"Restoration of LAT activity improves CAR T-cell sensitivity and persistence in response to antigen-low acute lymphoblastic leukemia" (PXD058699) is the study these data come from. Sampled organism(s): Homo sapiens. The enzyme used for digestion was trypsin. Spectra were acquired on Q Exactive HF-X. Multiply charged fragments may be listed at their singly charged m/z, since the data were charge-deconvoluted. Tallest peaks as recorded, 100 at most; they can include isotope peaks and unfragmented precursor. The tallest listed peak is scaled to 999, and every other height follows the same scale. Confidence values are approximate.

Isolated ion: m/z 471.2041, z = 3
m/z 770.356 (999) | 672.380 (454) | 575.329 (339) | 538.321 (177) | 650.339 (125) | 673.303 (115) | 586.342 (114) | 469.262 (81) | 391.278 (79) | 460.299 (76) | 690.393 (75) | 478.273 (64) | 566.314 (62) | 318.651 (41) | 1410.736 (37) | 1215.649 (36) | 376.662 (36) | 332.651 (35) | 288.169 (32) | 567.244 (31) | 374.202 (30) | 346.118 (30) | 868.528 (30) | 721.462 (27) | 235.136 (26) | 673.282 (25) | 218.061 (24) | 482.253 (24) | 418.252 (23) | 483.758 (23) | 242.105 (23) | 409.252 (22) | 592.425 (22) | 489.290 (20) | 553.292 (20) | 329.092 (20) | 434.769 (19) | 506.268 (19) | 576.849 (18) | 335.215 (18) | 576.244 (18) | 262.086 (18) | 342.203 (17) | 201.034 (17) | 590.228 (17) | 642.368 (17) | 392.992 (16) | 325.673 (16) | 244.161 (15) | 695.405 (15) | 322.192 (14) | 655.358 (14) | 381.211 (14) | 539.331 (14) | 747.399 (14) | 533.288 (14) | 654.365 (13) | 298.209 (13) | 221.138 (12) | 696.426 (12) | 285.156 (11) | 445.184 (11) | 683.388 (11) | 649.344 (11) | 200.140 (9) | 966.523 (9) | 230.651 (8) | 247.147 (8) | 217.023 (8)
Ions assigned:
  335.215 y3 +GPR(+6)
  482.253 y4 +M(ox)
  553.292 y5 +A
  650.339 y6 +P
  325.673 y6++
  747.399 y7 +P
  374.202 y7++
  418.252 y4-CH4SO
  489.290 y5-CH4SO
  586.342 y6-CH4SO
  683.388 y7-CH4SO
  342.203 y7-CH4SO++
  567.244 b5-H3PO4
  332.651 b6-H3PO4++
Candidate sequences:
  S(ph)R(+6)GPT(ph)PPAM(ox)GPR(+6) | fairly high, 90%
Calculated mass: 1410.5919 Da | Explained intensity: 13% | Cleavages seen: 5 of 11 | Protein match: MAP7 domain-containing protein 1 (MAP7D1, Q3KQU3) | Taxon: Homo sapiens | Observed mass: 1410.590 Da | Order taken from the database: S1-T5, G10-R12